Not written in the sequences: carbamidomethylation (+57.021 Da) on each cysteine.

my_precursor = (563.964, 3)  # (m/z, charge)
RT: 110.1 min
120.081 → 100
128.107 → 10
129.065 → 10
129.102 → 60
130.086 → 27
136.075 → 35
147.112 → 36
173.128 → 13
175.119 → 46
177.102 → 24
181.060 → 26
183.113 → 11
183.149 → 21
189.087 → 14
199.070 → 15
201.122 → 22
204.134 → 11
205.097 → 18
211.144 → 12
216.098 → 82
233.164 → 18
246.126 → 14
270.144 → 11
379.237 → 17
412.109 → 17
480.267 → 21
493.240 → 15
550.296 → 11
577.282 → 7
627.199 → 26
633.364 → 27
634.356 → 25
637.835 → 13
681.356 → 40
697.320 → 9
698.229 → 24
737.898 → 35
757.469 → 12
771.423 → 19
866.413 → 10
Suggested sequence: SQISSIN[+0.9840]SDIEALRR
Estimated confidence: probable
Calculated mass: 1688.8693 Da
Explained intensity: 29%
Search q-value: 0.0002
Organism: Mus musculus
Order taken from the database: S1-Q2, S5-N7, S8-D9, I10-R14
Fragment matches:
120.081 → 100 unassigned
128.107 → 10 unassigned
129.065 → 10 unassigned
129.102 → 60 unassigned
130.086 → 27 unassigned
136.075 → 35 unassigned
147.112 → 36 unassigned
173.128 → 13 unassigned
175.119 → 46 y1
177.102 → 24 unassigned
181.060 → 26 unassigned
183.113 → 11 unassigned
183.149 → 21 unassigned
189.087 → 14 unassigned
199.070 → 15 b2-NH3
201.122 → 22 unassigned
204.134 → 11 unassigned
205.097 → 18 unassigned
211.144 → 12 unassigned
216.098 → 82 b2
233.164 → 18 unassigned
246.126 → 14 unassigned
270.144 → 11 unassigned
379.237 → 17 y6^2+
412.109 → 17 unassigned
480.267 → 21 y8^2+
493.240 → 15 unassigned
550.296 → 11 unassigned
577.282 → 7 unassigned
627.199 → 26 unassigned
633.364 → 27 unassigned
634.356 → 25 unassigned
637.835 → 13 y11^2+
681.356 → 40 y12^2+
697.320 → 9 unassigned
698.229 → 24 unassigned
737.898 → 35 y13^2+
757.469 → 12 y6
771.423 → 19 unassigned
866.413 → 10 unassigned

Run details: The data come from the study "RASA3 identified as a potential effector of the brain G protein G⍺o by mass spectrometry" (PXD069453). The biological material was derived from Mus musculus. Recorded for this sample: material: whole brain lysate immunoprecipitate; treatment: control IgG IP; extract: gel plug in-gel tryptic digest. Protein digestion was performed with trypsin. Fragmentation: HCD; instrument: Q Exactive Plus.